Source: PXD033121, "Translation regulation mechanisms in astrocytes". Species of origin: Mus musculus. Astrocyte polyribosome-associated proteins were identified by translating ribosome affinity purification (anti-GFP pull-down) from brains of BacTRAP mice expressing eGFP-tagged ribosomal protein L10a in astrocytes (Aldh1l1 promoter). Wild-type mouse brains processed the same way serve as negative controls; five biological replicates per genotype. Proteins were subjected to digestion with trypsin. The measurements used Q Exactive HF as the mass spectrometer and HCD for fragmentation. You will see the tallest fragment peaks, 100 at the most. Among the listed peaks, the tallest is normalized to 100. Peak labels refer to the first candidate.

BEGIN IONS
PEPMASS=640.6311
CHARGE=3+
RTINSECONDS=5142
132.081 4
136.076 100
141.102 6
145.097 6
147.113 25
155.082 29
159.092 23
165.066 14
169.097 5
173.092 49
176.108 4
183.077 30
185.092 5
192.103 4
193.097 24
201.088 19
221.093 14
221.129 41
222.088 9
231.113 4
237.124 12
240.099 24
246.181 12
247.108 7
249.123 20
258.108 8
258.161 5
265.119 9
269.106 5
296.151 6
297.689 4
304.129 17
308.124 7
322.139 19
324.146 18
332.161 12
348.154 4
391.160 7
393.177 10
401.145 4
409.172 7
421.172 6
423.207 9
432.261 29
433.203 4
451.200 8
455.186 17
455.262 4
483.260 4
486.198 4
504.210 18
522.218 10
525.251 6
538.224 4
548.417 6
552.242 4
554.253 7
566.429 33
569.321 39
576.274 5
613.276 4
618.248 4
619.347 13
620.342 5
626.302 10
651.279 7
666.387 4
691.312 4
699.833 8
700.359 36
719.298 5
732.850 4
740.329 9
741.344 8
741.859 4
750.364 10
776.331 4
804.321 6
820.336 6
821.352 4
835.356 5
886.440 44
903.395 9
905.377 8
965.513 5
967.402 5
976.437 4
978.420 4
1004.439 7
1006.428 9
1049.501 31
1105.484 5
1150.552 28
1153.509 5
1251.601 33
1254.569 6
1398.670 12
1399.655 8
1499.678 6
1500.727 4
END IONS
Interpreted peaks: Y immonium 136.076, y1 147.113, W immonium 159.092, a2 173.092, b2-H2O 183.077, int(GY-CO) 193.097, b2 201.088, int(GY) 221.093, int(TF-CO) 221.129, int(TF-H2O) 231.113, int(YT-CO) 237.124, b3-H2O 240.099, y2 246.181, int(YT-H2O) 247.108, int(TF) 249.123, b3 258.108, int(YT) 265.119, int(MH) 269.106, int(HW-CO) 296.151, int(GYT-H2O) 304.129, int(SGY) 308.124, int(GYT) 322.139, int(HW) 324.146, a4 393.177, int(SGYT) 409.172, b4 421.172, y3 432.261, int(TYW) 451.200, int(WMH) 455.186, b5-H2O 504.210, b5 522.218, y7^2 525.251, int(TTYW) 552.242, int(MHWV) 554.253, y4 569.321, int(YWMH) 618.248, y9^2 626.302, b6-H2O 651.279, y10^2 699.833, y5 700.359, y11^2 750.364, y6 886.440, y7 1049.501, y8 1150.552, y9 1251.601, y10 1398.670
Possible identities:
1. [Acetyl]-ASGYTFTTYWMHWVK: 90%
Modifications: acetylation on the N-terminus
Error: +0.1 ppm
Bonds covered: 13 of 14
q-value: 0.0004
Protein match: ScFv 6H8 protein (scFv 6H8, Q7TQM2)
Residues: 24-38
Protein's organism: Mus musculus
Order not fixed by the main ion series: A1-S2